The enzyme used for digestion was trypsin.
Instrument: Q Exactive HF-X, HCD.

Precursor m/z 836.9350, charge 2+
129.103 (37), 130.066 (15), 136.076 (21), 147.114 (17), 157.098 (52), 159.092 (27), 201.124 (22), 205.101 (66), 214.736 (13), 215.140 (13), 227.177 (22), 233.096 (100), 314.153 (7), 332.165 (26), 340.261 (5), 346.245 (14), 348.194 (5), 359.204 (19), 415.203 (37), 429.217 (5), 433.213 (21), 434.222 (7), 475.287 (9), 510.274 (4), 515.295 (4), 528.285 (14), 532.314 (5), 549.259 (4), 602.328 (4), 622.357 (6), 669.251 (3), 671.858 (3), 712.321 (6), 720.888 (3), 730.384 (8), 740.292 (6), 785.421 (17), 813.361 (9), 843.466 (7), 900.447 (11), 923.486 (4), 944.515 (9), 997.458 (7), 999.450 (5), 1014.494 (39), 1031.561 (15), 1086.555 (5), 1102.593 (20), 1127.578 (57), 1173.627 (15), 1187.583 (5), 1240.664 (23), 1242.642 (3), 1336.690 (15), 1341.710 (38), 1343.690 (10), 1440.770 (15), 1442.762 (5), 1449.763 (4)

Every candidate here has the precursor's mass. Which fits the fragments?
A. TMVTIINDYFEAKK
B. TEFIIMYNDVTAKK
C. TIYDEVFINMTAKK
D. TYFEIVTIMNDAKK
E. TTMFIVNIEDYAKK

Which one? A, TMVTIINDYFEAKK.

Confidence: 0.99
Ions assigned:
129.10	y1-H2O
136.08	immonium Y
147.11	y1
201.12	int(VT)
205.10	a2
215.14	int(TI)
227.18	int(II)
233.10	b2
314.15	b3-H2O
332.17	b3
346.25	y3
415.20	b4-H2O
433.21	b4
475.29	y4
528.29	b5-H2O
622.36	y5
720.89	y12++
785.42	y6
900.45	y7
997.46	y8-NH3
1014.49	y8
1127.58	y9
1240.66	y10
1341.71	y11
1440.77	y12